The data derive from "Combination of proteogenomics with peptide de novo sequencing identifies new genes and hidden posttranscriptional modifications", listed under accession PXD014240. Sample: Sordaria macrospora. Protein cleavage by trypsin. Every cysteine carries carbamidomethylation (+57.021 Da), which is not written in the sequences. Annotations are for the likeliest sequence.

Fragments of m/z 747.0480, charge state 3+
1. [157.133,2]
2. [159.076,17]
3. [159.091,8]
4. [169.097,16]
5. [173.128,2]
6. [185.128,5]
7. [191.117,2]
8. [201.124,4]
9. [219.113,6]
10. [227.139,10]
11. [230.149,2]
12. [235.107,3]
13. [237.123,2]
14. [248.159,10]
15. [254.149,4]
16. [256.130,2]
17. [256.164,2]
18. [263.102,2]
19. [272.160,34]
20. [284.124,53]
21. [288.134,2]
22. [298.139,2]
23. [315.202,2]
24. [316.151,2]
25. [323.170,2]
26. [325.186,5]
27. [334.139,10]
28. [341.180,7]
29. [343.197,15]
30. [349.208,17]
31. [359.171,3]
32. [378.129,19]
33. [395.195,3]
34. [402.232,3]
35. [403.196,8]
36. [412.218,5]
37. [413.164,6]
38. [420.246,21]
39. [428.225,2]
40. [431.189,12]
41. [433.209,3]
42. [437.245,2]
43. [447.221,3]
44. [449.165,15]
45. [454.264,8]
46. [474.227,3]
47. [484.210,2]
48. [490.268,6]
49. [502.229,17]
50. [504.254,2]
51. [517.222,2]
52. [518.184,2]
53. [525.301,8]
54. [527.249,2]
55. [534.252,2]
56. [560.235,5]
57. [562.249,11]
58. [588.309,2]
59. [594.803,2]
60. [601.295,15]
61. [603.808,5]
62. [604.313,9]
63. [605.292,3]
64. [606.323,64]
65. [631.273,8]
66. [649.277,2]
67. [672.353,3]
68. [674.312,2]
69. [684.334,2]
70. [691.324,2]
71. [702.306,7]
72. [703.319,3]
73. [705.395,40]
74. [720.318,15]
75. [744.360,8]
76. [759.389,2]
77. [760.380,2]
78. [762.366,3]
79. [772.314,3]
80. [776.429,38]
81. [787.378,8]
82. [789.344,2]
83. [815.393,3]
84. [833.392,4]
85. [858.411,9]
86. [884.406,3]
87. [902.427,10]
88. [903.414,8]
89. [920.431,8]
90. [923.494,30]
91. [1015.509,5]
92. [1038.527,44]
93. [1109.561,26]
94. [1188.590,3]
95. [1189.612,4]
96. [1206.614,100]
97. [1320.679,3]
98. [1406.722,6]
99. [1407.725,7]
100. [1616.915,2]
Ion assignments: internal AL-CO 157.133; b2 159.076; immonium W 159.091; internal PA 169.097; internal IS-CO 173.128; internal AL 185.128; internal AF-CO 191.117; internal IS 201.124; internal AF 219.113; y2-H2O 230.149; internal FD-CO 235.107; y2 248.159; b3-H2O 254.149; internal ALA 256.164; internal FD 263.102; b3 272.160; internal PAD 284.124; internal DIS-H2O 298.139; a4 315.202; internal DIS 316.151; b4-H2O 325.186; internal AFD 334.139; b4 343.197; y3 349.208; internal WAT 359.171; internal FDD 378.129; y4-H2O 402.232; y4 420.246; internal AVWA 428.225; internal PADF 431.189; internal DFAV 433.209; internal LAFD 447.221; internal AFDD 449.165; b5 490.268; internal PADFA 502.229; y5-H2O 588.309; y11-H2O^2 594.803; internal PADFAV 601.295; y11^2 603.808; b6 605.292; y5 606.323; b7-H2O 702.306; y6 705.395; b7 720.318; y7 776.429; b8-H2O 815.393; b8 833.392; b9-H2O 902.427; b9 920.431; y8 923.494; b10-H2O 1015.509; y9 1038.527; y10 1109.561; y11-H2O 1188.590; y11 1206.614; y13 1406.722; y13 M+1 1407.725
Match: SALAFDDISLPADFAVWATTK (0.99)
Modifications: none
Backbone bonds with an ion: 18 of 20
Source protein: Uncharacterized protein (SMACR_04551, A0A8S8ZME2)
Protein positions: 273-293
Neutral mass: 2238.122 Da